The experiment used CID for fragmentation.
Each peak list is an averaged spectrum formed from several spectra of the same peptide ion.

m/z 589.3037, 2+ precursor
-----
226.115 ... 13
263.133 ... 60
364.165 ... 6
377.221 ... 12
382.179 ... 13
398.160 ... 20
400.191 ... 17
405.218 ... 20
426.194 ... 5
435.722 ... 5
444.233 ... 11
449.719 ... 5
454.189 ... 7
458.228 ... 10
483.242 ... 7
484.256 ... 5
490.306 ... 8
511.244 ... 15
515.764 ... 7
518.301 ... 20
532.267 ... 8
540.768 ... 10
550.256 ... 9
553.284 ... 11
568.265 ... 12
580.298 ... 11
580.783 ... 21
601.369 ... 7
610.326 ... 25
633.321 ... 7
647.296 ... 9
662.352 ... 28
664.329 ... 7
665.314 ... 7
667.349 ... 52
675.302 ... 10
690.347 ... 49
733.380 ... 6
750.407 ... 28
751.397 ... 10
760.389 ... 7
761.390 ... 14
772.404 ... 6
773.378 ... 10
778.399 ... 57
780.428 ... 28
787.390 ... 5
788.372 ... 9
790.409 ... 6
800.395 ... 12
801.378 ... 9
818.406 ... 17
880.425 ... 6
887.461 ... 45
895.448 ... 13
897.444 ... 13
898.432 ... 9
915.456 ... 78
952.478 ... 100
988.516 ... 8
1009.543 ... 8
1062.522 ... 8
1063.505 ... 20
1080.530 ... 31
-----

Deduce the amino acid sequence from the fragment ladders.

Neutral precursor mass: 1176.593 Da, from m/z 589.3037 at charge 2+.

y ladder, starting at 19.018 for water plus a proton, read from the C-terminus:
y2 263.133: +244.115 = a gap consistent with F + P, or L/I + M
y3 400.191: +137.058 = H
y5 610.326: +210.135 = a gap consistent with L/I + P
y6 667.349: +57.023 = G
y7 780.428: +113.079 = L/I
y8 895.448: +115.020 = D
y9 952.478: +57.030 = G
y10 1080.530: +128.052 = Q
Intact peptide (MH+) less the final y ion: 97.07 = P

From the N-terminus, the b series, with one proton (1.007) as its origin:
b2 226.115: +225.108 = a gap consistent with P + Q
b4 398.160: +172.045 = a gap consistent with D + G
b5 511.244: +113.084 = L/I
b6 568.265: +57.021 = G
b7 665.314: +97.049 = P
b8 778.399: +113.085 = L/I
b9 915.456: +137.057 = H
From the last b ion up to MH+ less water: 244.13 = a gap consistent with F + P, or L/I + M

So far the sequence reads PQGDLGPLH<244.115>, with masses in place of the unread parts. L stands for leucine or isoleucine, which have the same mass.

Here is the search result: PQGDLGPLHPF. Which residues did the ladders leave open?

PF weighs 244.121, for the gap of 244.115.
The whole peptide comes to 1176.593 Da, against 1176.593 measured.

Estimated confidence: almost certain, 99%
Fragment ions: {"b2": 226.115, "y2": 263.133, "y3-H2O": 382.179, "b4": 398.160, "y3": 400.191, "internal-GPLH": 405.218, "b9-NH3++": 449.719, "b9++": 458.228, "a5": 483.242, "b5": 511.244, "y10++": 540.768, "b6-H2O": 550.256, "b6": 568.265, "precursor-NH3++": 580.783, "y5": 610.326, "b7-H2O": 647.296, "b7": 665.314, "y6": 667.349, "a8": 750.407, "b8-H2O": 760.389, "b8": 778.399, "y7": 780.428, "a9": 887.461, "y8": 895.448, "b9-H2O": 897.444, "b9-NH3": 898.432, "b9": 915.456, "y9": 952.478, "y10-H2O": 1062.522, "y10-NH3": 1063.505, "y10": 1080.530}